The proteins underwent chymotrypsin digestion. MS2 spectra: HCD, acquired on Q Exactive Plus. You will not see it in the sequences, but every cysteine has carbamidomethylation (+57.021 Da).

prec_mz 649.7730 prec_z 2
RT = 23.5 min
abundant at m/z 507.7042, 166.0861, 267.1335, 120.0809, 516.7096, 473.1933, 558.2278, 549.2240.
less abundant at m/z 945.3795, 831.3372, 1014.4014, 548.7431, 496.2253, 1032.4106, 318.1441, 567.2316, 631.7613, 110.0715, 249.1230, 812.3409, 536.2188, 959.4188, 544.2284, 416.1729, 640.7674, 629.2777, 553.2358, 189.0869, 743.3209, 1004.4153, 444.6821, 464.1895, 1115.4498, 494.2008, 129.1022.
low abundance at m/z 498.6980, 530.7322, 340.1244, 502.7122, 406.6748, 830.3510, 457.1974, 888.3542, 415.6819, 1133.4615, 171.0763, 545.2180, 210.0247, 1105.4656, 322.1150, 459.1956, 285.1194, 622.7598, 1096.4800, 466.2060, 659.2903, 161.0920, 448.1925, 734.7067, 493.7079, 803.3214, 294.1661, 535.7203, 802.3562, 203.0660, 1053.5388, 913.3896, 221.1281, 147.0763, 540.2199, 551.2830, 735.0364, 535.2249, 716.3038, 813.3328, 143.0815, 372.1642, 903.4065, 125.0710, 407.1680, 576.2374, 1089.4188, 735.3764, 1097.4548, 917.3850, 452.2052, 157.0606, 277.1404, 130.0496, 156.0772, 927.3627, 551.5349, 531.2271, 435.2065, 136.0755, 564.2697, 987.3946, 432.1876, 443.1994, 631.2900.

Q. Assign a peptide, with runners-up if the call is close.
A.
  SDHRYGDGGSTF, probability 0.99

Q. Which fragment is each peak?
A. 507.7042 b10-H2O++; 166.0861 y1; 267.1335 y2; 120.0809 F immonium; 516.7096 b10++; 473.1933 b9++; 558.2278 b11-H2O++; 945.3795 b9; 831.3372 b7; 1014.4014 b10-H2O; 548.7431 y10++; 496.2253 b4; 1032.4106 b10; 567.2316 b11++; 110.0715 H immonium; 249.1230 y2-H2O; 959.4188 y9; 416.1729 b7++; 640.7674 precursor-H2O++; 189.0869 int. ST; 1004.4153 a10; 444.6821 b8++; 464.1895 b9-H2O++; 1115.4498 b11-H2O; 340.1244 b3; 888.3542 b8; 1133.4615 b11; 171.0763 int. ST-H2O; 1105.4656 a11; 322.1150 b3-H2O; 1096.4800 y10; 659.2903 b5; 161.0920 int. ST-CO; 803.3214 y8; 294.1661 int. HR; 203.0660 b2; 716.3038 b6; 813.3328 b7-H2O; 407.1680 b7-H2O++; 917.3850 a9; 927.3627 b9-H2O; 136.0755 Y immonium; 631.2900 a5

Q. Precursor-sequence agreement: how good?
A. m/z calculated: 649.7734. Resulting error: -0.7 ppm.

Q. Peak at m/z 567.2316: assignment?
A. m/z 567.2316 is due to b11++, that is, the first 11 residues (SDHRYGDGGST), charge 2+.